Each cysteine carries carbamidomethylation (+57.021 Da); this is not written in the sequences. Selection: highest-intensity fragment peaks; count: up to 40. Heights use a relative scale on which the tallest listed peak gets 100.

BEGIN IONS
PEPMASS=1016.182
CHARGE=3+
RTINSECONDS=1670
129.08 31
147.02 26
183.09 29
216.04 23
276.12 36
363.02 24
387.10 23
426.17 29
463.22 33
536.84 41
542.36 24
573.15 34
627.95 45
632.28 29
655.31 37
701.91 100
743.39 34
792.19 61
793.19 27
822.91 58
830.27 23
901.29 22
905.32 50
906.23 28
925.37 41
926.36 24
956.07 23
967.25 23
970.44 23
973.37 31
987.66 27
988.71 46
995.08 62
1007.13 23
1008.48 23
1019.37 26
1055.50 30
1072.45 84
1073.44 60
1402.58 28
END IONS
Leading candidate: KATLQIGNVM(ox)PLSQM(ox)PEGTIICNLEEK
How sure: 90%
PTMs: oxidation on M10 and oxidation on M15 | Share of listed intensity explained: 66% | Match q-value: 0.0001 | Residues the ladder does not order: K1-Q5, G7-V9, P11-M15, P16-I20, N23-E25
Fragment matches: y12(2+) (701.91), b10 (1072.45), y6 (792.19), b10 isotope (1073.44), b15(2+) (822.91), y7 (905.32), b9 (925.37), b10(2+) (536.84), b6 (655.31), y2 (276.12), b9(2+) (463.22), y1-18 (129.08), b10-17 (1055.50), y5 (632.28), b2-17 (183.09), y12 (1402.58), y7 isotope (906.23), y6 isotope (793.19), y17(2+) (987.66), y1 (147.02), b9 isotope (926.36), b5 (542.36), y3-18 (387.10), y14-18(2+) (830.27)

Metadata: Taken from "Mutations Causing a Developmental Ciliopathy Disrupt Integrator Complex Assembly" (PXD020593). Species in the dataset: Drosophila melanogaster and Homo sapiens. The study identifies INTS13 germline variants in families with an oral-facial-digital ciliopathy and tests how they affect Integrator complex assembly. These runs are affinity pull-downs from nuclear extracts of S2 cells expressing tagged wild-type INTS13, the two patient-derived INTS13 variants, or INTS15, compared with control pull-downs, to identify co-purifying Integrator subunits. Conditions of this sample: strain: S2. enzyme=trypsin. For these measurements the instrument was Orbitrap Fusion. The fragment scans are low resolution (about ±0.5 m/z).